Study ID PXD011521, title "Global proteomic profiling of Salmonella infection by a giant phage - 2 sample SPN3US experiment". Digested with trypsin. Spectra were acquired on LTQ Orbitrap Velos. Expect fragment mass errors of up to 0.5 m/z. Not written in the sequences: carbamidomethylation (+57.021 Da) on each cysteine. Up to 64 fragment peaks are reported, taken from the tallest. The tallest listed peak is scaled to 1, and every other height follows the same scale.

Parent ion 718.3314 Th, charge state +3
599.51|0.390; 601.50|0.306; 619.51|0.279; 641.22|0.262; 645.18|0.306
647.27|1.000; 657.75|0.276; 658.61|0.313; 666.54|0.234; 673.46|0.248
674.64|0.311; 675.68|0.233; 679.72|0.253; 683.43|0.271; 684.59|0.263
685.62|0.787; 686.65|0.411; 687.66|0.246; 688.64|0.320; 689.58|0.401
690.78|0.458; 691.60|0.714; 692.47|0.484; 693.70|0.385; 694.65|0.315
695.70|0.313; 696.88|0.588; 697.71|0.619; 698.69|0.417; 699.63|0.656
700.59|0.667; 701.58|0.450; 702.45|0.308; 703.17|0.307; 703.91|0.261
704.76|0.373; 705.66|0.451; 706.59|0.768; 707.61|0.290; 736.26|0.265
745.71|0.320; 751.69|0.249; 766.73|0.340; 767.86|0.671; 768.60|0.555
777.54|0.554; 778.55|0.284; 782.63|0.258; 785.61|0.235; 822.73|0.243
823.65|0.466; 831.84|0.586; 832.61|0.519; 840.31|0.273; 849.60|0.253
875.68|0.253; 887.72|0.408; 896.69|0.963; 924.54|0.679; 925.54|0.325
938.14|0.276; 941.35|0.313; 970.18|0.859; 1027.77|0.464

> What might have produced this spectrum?
1. VDM[Oxidation]EQVM[Oxidation]NHLFATTDLEK (very strong)

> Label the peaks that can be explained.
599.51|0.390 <?>; 601.50|0.306 <?>; 619.51|0.279 <b5>; 641.22|0.262 <?>; 645.18|0.306 <y11(2+)>
647.27|1.000 <?>; 657.75|0.276 <?>; 658.61|0.313 <?>; 666.54|0.234 <?>; 673.46|0.248 <?>
674.64|0.311 <?>; 675.68|0.233 <?>; 679.72|0.253 <?>; 683.43|0.271 <?>; 684.59|0.263 <?>
685.62|0.787 <?>; 686.65|0.411 <?>; 687.66|0.246 <?>; 688.64|0.320 <?>; 689.58|0.401 <?>
690.78|0.458 <?>; 691.60|0.714 <?>; 692.47|0.484 <?>; 693.70|0.385 <?>; 694.65|0.315 <?>
695.70|0.313 <?>; 696.88|0.588 <?>; 697.71|0.619 <?>; 698.69|0.417 <?>; 699.63|0.656 <?>
700.59|0.667 <?>; 701.58|0.450 <?>; 702.45|0.308 <?>; 703.17|0.307 <?>; 703.91|0.261 <?>
704.76|0.373 <?>; 705.66|0.451 <?>; 706.59|0.768 <y6>; 707.61|0.290 <y6 13C>; 736.26|0.265 <?>
745.71|0.320 <?>; 751.69|0.249 <?>; 766.73|0.340 <?>; 767.86|0.671 <?>; 768.60|0.555 <?>
777.54|0.554 <y7>; 778.55|0.284 <y7 13C>; 782.63|0.258 <?>; 785.61|0.235 <?>; 822.73|0.243 <?>
823.65|0.466 <?>; 831.84|0.586 <?>; 832.61|0.519 <?>; 840.31|0.273 <?>; 849.60|0.253 <?>
875.68|0.253 <?>; 887.72|0.408 <?>; 896.69|0.963 <y15(2+)>; 924.54|0.679 <y8>; 925.54|0.325 <y8 13C>
938.14|0.276 <?>; 941.35|0.313 <?>; 970.18|0.859 <y16(2+)>; 1027.77|0.464 <y17(2+)>